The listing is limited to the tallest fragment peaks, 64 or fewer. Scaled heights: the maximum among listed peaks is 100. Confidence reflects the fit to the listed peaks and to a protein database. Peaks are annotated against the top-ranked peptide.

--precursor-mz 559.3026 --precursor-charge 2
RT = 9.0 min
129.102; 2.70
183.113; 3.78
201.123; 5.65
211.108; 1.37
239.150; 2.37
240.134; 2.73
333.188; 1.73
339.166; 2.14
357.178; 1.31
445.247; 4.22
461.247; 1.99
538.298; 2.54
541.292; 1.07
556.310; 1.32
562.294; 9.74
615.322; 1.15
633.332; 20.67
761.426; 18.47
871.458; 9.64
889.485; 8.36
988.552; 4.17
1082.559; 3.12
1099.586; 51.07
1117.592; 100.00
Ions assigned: 333.188 y3 +TGR, 461.247 y4 +Q, 562.294 y5 +T, 633.332 y6 +A, 761.426 y7 +K, 889.485 y8 +Q, 445.247 y8²⁺, 988.552 y9 +V, 357.178 b3 +EVQ, 556.310 b5 +KA, 615.322 y6-H2O, 211.108 b2-H2O, 339.166 b3-H2O, 538.298 b5-H2O, 201.123 a2, 1117.592 p
ID: EVQKATQTGR - 99%
PTMs: none
Elemental formula: C45H80N16O17
Monoisotopic mass: 1116.5887 Da
Precursor error: +1.7 ppm
Matched intensity: 71%
Protein: Stabilin-1 (STAB1, Q9NY15)
Neutral mass: 1116.591 Da

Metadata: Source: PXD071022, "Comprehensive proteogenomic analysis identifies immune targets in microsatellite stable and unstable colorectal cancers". Derived from Homo sapiens. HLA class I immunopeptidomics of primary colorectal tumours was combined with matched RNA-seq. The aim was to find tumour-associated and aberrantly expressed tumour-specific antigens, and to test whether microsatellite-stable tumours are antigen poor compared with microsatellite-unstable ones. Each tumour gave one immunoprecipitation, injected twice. No protease digestion was performed before the peptides were measured. Data were collected on Orbitrap Ascend.